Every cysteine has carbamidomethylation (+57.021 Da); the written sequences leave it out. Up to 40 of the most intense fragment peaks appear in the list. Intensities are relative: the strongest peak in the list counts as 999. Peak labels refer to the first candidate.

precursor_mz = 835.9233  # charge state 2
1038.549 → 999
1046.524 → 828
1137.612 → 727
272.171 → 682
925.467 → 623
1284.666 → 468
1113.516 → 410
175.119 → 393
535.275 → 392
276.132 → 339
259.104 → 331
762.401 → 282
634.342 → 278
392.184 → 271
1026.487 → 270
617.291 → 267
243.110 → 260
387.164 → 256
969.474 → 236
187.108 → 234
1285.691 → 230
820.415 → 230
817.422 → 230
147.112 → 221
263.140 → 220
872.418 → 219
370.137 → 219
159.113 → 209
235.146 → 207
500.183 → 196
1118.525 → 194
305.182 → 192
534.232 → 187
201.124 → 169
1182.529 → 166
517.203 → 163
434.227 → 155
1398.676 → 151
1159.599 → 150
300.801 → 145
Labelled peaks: 147.11 is y(1); 201.12 is internal VT; 243.11 is internal NQ; 259.10 is b(3); 276.13 is internal QF; 305.18 is y(3); 370.14 is b(4)-NH3; 387.16 is b(4); 434.23 is y(4); 517.20 is b(5)-NH3; 534.23 is b(5); 535.28 is y(5); 634.34 is y(6); 762.40 is y(7); 925.47 is y(8); 1038.55 is y(9); 1137.61 is y(10); 1284.67 is y(11)
Best match: SGNQFVLYQVTEGTK
Posterior probability: 99%
Modifications: none; Precursor mass error: +0.5 ppm; Intensity explained: 50%; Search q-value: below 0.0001; Precursor neutral mass: 1669.832 Da

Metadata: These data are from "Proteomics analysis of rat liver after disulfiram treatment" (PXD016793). The biological material was derived from Rattus norvegicus. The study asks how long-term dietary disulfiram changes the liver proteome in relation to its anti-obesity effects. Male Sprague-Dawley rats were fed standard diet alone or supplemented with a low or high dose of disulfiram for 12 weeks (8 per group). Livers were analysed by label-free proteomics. The sample: strain: Sprague-Dawley; material: liver; treatment: none (standard diet alone); dose: 0 mg/kg body weight; medium: standard diet; time: 12 weeks. The protein sample was treated with trypsin for digestion. The instrument was Q Exactive, and the fragmentation method was HCD.